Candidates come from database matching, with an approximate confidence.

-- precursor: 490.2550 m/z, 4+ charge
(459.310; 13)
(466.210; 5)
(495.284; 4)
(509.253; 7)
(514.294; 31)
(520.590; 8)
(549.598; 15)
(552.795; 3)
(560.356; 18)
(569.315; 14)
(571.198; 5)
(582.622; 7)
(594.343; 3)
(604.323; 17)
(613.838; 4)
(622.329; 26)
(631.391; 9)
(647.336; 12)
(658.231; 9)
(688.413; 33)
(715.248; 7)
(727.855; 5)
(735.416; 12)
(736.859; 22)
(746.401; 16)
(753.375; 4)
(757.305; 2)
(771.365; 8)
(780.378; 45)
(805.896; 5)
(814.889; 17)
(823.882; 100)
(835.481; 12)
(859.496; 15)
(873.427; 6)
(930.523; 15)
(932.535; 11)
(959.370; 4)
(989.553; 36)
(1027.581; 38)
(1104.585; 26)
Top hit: IVVSSC[+71.0371]GHDGPFGATGVKR [0.70]
Ions assigned:
y4: 459.310
y10^2: 495.284
y15^3: 520.590
y16^3: 549.598
y11^2: 552.795
y5: 560.356
y17^3: 582.622
y6: 631.391
y7: 688.413
y14-H2O^2: 727.855
y14^2: 736.859
y15-H2O^2: 771.365
y15^2: 780.378
y16-H2O^2: 814.889
y16^2: 823.882
y8: 835.481
y17^2: 873.427
y9: 932.535
y10: 989.553
y11: 1104.585

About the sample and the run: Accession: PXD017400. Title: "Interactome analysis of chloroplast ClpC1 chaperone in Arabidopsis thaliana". organism=Arabidopsis thaliana. Experimental condition: material: rosette leaf, StrepTactin affinity eluate. Cleavage enzyme: trypsin. Acquired on Q Exactive.